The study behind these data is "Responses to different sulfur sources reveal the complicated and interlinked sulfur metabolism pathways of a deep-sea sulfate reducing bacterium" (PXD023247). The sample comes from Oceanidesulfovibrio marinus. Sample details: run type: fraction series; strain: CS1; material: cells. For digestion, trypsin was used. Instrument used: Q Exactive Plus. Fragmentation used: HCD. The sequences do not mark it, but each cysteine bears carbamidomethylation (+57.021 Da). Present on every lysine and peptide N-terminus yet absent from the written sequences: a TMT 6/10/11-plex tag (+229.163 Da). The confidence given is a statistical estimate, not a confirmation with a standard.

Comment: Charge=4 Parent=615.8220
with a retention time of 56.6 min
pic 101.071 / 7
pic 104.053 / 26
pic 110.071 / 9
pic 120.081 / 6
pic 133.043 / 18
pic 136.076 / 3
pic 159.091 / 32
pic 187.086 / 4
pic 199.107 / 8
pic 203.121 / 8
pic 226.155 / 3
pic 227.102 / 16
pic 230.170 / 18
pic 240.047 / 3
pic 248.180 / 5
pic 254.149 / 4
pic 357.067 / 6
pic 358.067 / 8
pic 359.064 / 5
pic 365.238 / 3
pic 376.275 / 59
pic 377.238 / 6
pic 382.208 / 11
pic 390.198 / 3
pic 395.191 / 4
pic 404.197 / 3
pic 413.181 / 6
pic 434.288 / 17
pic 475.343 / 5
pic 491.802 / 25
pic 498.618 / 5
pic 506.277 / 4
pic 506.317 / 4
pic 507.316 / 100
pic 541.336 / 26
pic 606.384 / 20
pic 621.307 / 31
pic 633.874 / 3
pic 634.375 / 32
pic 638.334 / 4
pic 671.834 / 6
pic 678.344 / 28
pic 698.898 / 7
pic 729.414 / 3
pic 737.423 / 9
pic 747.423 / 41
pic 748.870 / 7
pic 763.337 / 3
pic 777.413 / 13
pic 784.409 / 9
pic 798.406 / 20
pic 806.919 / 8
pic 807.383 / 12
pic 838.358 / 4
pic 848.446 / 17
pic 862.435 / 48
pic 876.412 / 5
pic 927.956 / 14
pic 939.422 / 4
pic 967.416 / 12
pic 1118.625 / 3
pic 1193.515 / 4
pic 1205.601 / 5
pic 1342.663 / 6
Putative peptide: FWDVALEDHPGVQMVMK (high)
Calculated mass: 2459.2747 Da; Explained intensity: 57%; Backbone bonds with an ion: 12 of 16; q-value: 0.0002; Organism: Oceanidesulfovibrio marinus
Fragment matches: 101.071 [imm. Q]; 104.053 [imm. M]; 110.071 [imm. H]; 120.081 [imm. F]; 159.091 [imm. W]; 230.170 [whole tag]; 254.149 [internal-PGV]; 376.275 [y1]; 377.238 [b1]; 382.208 [internal-PGVQ]; 507.316 [y2]; 606.384 [y3]; 671.834 [b9^2+]; 678.344 [b3]; 737.423 [y4]; 748.870 [b11^2+]; 777.413 [b4]; 798.406 [b12^2+]; 806.919 [y12^2+]; 848.446 [b5]; 862.435 [b13^2+]; 927.956 [b14^2+]; 1118.625 [y8]; 1205.601 [b8]; 1342.663 [b9]